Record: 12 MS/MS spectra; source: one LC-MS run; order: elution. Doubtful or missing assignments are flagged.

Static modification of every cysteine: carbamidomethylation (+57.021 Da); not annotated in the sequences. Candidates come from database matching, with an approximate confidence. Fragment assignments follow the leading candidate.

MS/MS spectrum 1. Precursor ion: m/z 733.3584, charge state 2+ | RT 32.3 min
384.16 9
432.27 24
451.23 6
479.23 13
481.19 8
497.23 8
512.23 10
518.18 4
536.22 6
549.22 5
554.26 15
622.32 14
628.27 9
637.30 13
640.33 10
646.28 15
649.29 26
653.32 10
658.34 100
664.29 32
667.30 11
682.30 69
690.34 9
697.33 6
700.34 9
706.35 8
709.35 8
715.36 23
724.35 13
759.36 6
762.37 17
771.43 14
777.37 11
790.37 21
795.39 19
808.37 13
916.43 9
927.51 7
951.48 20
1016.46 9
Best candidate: unassigned

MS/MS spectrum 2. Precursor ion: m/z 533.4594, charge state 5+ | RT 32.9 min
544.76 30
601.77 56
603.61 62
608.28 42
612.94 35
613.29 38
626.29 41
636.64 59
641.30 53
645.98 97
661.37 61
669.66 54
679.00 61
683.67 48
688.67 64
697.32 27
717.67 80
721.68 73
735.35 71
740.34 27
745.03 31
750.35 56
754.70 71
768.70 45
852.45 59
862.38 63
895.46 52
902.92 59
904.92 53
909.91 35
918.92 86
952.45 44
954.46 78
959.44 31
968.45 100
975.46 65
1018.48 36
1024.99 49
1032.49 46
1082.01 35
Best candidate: no reliable match

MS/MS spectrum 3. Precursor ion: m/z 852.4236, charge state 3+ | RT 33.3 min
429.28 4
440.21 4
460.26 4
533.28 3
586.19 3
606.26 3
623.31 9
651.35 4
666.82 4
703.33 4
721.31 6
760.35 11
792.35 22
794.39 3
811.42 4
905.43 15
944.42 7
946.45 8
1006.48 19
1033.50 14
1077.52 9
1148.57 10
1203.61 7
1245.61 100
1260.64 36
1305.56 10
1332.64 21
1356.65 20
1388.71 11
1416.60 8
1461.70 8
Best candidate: no confident match

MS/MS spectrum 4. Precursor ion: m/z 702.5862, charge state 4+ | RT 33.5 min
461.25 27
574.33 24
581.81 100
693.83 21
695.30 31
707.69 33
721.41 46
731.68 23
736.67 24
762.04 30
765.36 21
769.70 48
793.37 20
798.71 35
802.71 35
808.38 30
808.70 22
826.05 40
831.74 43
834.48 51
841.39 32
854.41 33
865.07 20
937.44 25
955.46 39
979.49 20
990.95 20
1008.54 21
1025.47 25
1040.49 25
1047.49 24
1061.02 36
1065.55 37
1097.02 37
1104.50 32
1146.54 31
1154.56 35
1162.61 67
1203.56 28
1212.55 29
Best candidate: unassigned

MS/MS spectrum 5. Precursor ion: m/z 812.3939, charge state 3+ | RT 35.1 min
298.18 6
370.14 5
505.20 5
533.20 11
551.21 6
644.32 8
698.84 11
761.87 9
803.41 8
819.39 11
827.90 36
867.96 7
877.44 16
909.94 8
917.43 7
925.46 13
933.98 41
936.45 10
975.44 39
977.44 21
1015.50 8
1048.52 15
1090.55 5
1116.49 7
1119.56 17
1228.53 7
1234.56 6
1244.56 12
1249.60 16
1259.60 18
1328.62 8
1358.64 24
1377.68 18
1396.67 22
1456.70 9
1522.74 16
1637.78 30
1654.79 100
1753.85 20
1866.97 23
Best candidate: no reliable match

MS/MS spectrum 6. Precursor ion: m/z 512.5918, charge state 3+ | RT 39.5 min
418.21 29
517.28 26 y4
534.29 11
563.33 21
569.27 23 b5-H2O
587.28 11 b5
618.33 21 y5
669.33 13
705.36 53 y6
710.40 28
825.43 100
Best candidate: QLMVDLMSTVENR 0.90
PTMs: none | Matched intensity: 40%

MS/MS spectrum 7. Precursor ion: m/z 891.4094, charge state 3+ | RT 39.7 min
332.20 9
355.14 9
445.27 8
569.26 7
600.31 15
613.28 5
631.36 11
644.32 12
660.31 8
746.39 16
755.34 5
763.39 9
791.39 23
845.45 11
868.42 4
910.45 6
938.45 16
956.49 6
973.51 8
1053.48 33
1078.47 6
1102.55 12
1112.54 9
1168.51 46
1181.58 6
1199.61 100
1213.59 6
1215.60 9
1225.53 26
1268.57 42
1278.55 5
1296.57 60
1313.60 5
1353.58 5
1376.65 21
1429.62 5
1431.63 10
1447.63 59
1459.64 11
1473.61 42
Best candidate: no reliable match

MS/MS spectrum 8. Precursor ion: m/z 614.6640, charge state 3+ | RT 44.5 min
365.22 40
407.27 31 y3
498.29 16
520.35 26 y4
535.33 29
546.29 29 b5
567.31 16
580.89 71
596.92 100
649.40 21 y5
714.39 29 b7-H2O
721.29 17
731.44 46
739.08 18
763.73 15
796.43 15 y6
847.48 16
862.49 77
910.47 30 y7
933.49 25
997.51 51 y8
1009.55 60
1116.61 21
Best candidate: FPSTLVSLSNM[+15.9949]EIFIK 0.90
PTMs: oxidation on M11 | Matched intensity: 29%

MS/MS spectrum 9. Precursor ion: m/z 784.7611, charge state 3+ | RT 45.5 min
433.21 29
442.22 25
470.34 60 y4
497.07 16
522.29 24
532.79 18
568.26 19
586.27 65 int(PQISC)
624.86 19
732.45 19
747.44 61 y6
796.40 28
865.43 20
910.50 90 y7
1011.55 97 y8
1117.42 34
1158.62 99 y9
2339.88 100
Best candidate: VVPQISCPISLFTYYNPILK 0.90
PTMs: only the fixed ones | Matched intensity: 57%

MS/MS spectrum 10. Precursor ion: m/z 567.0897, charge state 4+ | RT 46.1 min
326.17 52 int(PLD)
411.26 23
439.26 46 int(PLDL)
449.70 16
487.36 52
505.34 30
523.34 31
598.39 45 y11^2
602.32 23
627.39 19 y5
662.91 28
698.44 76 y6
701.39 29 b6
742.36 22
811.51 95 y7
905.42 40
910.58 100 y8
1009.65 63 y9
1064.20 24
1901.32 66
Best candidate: YVPLDLLQGASVVVLANLKPR 0.90
PTMs: none | Matched intensity: 60% | Taxon: Arabidopsis thaliana

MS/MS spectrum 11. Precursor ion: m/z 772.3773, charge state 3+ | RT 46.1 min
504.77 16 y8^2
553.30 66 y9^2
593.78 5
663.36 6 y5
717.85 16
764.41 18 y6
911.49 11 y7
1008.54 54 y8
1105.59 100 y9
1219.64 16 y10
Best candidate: DGVSFEVAQYNPPFTLPFMR 0.90
PTMs: none | Matched intensity: 93%

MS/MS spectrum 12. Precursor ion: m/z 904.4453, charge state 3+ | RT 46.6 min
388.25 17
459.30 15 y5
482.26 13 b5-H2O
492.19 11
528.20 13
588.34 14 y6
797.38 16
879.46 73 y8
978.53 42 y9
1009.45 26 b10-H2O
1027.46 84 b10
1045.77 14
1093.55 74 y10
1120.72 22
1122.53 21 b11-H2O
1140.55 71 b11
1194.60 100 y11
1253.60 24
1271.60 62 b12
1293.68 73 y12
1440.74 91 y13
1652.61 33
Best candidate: ETLGVDDPAEIMFVTDVYQEAVAAK 0.90
PTMs: none | Matched intensity: 84%

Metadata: The sample was prepared from Arabidopsis thaliana. Sample details: strain: Col-0; time: 2.5 weeks growth; medium: soil, 16 hour photoperiod. The peptides come from proteins digested with trypsin. The data come from Q Exactive.